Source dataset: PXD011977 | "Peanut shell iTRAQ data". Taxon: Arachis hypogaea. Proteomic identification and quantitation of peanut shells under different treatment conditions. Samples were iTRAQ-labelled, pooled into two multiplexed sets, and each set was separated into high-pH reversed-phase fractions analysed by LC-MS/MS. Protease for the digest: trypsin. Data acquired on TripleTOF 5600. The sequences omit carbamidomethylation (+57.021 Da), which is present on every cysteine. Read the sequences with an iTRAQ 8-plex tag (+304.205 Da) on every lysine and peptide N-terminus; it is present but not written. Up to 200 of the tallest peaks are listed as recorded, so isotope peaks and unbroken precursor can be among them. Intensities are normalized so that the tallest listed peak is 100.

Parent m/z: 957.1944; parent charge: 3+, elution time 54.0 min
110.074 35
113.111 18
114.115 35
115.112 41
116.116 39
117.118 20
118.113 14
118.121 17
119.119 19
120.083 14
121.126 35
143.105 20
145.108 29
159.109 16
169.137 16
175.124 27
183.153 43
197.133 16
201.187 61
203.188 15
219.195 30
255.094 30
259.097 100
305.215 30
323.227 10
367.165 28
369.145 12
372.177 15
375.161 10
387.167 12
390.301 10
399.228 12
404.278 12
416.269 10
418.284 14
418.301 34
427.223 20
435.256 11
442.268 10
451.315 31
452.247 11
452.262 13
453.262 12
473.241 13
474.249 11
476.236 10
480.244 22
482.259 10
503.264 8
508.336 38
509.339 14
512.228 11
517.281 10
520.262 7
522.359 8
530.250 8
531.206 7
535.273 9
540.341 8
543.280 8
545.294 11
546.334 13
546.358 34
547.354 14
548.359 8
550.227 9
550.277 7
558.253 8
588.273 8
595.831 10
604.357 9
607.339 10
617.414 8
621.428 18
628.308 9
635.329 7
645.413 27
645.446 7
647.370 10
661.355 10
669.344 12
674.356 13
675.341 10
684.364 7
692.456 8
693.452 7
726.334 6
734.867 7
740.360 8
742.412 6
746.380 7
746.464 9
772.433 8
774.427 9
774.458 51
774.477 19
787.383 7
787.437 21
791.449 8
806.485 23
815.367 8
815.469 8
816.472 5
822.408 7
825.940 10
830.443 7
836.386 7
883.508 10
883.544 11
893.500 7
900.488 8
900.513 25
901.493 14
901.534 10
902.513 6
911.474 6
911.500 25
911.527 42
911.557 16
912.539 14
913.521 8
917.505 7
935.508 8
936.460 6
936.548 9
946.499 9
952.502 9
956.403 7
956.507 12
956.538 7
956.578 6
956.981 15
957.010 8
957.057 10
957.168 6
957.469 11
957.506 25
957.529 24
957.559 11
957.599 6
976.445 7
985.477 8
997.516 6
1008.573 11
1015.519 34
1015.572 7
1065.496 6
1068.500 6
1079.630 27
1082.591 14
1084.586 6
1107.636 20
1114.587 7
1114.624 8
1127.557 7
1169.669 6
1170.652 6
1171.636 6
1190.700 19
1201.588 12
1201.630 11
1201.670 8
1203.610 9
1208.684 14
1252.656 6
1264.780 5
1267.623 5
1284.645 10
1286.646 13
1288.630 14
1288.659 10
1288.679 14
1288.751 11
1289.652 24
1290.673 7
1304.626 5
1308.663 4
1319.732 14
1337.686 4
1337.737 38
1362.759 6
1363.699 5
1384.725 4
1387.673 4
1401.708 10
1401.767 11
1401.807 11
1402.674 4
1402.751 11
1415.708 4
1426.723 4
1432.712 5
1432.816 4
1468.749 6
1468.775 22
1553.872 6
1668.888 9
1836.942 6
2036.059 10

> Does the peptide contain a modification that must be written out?
No reportable modification.

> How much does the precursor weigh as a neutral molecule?
2868.561 Da, the result of (m/z minus 1.00728) times 3.

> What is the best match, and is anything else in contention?
IQVEHPVTEMISSVDLIEEQIR
Assignment confidence: very strong, 99%

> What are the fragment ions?
774.458 -> b4 | 911.527 -> b5 | 115.112 -> reporter | 116.116 -> reporter | 1337.737 -> b9 | 114.115 -> reporter | 418.301 -> b1 | 546.358 -> b2 | 305.215 -> intact tag | 645.413 -> b3 | 900.513 -> y7 | 1468.775 -> b10 | 787.437 -> y6 | 1107.636 -> b7 | 117.118 -> reporter | 1190.700 -> b8-H2O | 119.119 -> reporter | 113.111 -> reporter | 118.121 -> reporter | 372.177 -> int IEE | 118.113 -> reporter | 1288.679 -> y11 | 1208.684 -> b8 | 1319.732 -> b9-H2O | 674.356 -> y5 | 399.228 -> y3-NH3 | 545.294 -> y4 | 1201.630 -> y10 | 1401.767 -> y12 | 1008.573 -> b6 | 390.301 -> a1 | 825.940 -> b12-H2O++ | 416.269 -> y3 | 1668.888 -> b12 | 791.449 -> b11++ | 1114.624 -> y9 | 822.408 -> y14-H2O++ | 893.500 -> b5-H2O | 997.516 -> y8-H2O | 1384.725 -> y12-NH3